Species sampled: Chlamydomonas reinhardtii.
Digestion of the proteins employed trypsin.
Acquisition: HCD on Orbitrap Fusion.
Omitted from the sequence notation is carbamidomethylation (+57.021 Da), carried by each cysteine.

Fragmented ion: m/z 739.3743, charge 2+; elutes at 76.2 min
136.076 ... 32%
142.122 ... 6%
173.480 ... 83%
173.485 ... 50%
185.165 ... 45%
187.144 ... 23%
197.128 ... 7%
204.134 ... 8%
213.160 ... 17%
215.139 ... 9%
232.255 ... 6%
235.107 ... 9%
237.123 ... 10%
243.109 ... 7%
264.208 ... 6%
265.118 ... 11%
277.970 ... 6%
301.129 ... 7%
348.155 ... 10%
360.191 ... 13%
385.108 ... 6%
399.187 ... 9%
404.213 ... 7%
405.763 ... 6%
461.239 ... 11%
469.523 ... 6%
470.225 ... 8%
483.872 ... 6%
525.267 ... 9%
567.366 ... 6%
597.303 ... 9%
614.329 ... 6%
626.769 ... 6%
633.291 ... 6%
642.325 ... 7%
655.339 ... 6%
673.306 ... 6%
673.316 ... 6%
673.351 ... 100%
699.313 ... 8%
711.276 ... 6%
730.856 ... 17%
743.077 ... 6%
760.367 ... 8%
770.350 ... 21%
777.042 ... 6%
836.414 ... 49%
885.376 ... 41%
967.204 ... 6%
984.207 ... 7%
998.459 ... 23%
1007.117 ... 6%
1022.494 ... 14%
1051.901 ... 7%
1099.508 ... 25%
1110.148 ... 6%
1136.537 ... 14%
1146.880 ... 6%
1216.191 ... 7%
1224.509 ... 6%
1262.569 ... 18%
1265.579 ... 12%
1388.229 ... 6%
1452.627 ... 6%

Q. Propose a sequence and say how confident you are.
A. VLENWYPTAEAGK
Reliability: fairly high, 90%
Other contenders: nothing close

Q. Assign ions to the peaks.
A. [(204.134, "y2+"), (404.213, "y4+"), (673.351, "y7+"), (836.414, "y8+"), (1022.494, "y9+"), (1136.537, "y10+"), (1265.579, "y11+"), (633.291, "y11++"), (213.160, "b2+"), (642.325, "b5+"), (655.339, "y7-H2O+"), (185.165, "a2+"), (614.329, "a5+"), (730.856, "precursor-NH3++"), (399.187, "int(PTAE)"), (470.225, "int(PTAEA)"), (136.076, "Y immonium")]

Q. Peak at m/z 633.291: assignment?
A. The signal at m/z 633.291 corresponds to y11++, namely the last 11 residues (ENWYPTAEAGK), charge 2+.

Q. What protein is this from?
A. TPM domain-containing protein (CHLRE_03g182150v5, A8JH60), residues 129 to 141.